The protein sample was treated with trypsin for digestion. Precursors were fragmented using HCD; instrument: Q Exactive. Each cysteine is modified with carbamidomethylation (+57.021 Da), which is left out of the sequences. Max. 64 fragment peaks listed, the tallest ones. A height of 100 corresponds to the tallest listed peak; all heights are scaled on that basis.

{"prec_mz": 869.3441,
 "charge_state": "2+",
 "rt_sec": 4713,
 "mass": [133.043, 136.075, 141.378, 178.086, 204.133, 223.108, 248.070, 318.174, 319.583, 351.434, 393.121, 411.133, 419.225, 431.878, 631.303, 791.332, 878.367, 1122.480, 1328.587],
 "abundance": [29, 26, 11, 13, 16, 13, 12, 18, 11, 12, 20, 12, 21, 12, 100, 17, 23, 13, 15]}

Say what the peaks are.
204.133 [y2]; 318.174 [y3]; 419.225 [y4]; 631.303 [y6]; 791.332 [y7]; 878.367 [y8]; 411.133 [b3]; 393.121 [b3-H2O]; 223.108 [a2]; 248.070 [internal SC]; 133.043 [Imm-C(cam)]; 136.075 [Imm-Y]

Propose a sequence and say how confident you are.
YSCSTFNSCPDTNGK
How sure: 0.99

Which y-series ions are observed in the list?
y2, y3, y4, y6, y7 and y8.

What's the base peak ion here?
Peak at m/z 631.303, assigned y6: the last 6 residues (PDTNGK), charge 1+.

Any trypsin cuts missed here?
There are none.

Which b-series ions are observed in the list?
b3.